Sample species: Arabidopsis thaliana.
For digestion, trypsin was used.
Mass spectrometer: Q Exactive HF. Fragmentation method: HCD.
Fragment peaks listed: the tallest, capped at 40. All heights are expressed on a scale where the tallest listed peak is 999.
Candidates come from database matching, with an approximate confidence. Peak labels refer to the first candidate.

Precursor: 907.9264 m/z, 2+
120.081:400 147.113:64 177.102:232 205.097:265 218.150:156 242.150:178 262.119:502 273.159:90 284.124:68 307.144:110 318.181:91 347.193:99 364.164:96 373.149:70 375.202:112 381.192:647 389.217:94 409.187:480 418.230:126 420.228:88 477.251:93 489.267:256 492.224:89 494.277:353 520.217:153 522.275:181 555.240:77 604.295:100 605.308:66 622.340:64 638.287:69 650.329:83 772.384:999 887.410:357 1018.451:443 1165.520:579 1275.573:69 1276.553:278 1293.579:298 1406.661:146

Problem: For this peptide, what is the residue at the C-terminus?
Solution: That is lysine (K).

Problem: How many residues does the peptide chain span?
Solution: 17 amino acid residues.

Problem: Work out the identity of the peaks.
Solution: {"y1 +K": 147.113, "y2 +A": 218.150, "y3 +E": 347.193, "y4 +A": 418.230, "y5 +A": 489.267, "y6 +D": 604.295, "y8 +PA": 772.384, "y9 +D": 887.410, "y10 +M": 1018.451, "y11 +F": 1165.520, "y12 +Q": 1293.579, "y13 +I": 1406.661, "b2 +GF": 205.097, "b3 +G": 262.119, "b4 +F": 409.187, "b5 +I": 522.275, "b6 +Q": 650.329, "y12-H2O": 1275.573, "y12-NH3": 1276.553, "y12-H2O^2+": 638.287, "a2": 177.102, "a4": 381.192, "a5": 494.277, "int IQ": 242.150, "int DPA": 284.124, "int GFI": 318.181, "int FIQ": 389.217, "int PADAAE": 555.240, "imm(F)": 120.081}

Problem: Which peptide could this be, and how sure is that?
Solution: {"GFGFIQFMDPADAAEAK": 0.99}

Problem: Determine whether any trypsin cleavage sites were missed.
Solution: There are none.

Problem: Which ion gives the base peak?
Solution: That's y8 at m/z 772.384, in other words the last 8 residues (PADAAEAK), charge 1+.

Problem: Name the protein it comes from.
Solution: Serine/arginine-rich SC35-like splicing factor SCL30A (SCL30A, Q9LHP2), residues 79 to 95; the same sequence is also encoded elsewhere (other genes: 1).

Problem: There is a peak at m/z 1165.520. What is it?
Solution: The peak at m/z 1165.520 belongs to y11, i.e. the last 11 residues (FMDPADAAEAK), charge 1+.